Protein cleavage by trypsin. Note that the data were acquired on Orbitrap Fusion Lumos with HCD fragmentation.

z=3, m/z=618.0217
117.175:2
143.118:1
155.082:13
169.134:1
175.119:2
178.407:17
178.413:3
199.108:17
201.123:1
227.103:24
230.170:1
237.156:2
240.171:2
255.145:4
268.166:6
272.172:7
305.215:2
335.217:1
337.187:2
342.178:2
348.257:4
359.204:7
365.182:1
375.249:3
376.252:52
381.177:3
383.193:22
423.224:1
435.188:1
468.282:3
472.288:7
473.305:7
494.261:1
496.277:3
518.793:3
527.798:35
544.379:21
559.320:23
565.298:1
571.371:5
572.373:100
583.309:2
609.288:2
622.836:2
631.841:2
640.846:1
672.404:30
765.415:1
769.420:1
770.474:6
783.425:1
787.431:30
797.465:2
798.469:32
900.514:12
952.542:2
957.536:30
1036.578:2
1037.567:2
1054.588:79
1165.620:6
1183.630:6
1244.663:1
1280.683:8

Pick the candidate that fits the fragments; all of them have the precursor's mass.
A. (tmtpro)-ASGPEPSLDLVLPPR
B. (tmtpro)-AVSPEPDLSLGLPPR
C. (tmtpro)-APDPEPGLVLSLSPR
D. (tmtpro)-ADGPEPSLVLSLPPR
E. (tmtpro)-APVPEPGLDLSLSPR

Selected: E, (tmtpro)-APVPEPGLDLSLSPR. Matched b and y ions stand at 3 for A, 3 for B, 8 for C, 3 for D and 19 for E.

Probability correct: 99%
Matched peaks: int PG at 155.082 | y1 at 175.119 | int PE-CO at 199.108 | int LS at 201.123 | int PE at 227.103 | y2-NH3 at 255.145 | int PGL at 268.166 | y2 at 272.172 | intact tag at 305.215 | y3-NH3 at 342.178 | a1 at 348.257 | y3 at 359.204 | b1 at 376.252 | int PEPG at 381.177 | int PGLD at 383.193 | int PVPE at 423.224 | y4 at 472.288 | b2 at 473.305 | int PEPGL at 494.261 | int PGLDL at 496.277 | y10-H2O++ at 518.793 | y10++ at 527.798 | a3 at 544.379 | y5 at 559.320 | b3 at 572.373 | y11-H2O++ at 583.309 | int PEPGLD at 609.288 | y12-H2O++ at 631.841 | y12++ at 640.846 | y6 at 672.404 | y7-H2O at 769.420 | a5 at 770.474 | y7 at 787.431 | b5 at 798.469 | y8 at 900.514 | b7 at 952.542 | y9 at 957.536 | y10-H2O at 1036.578 | y10-NH3 at 1037.567 | y10 at 1054.588 | y11-H2O at 1165.620 | y11 at 1183.630 | y12 at 1280.683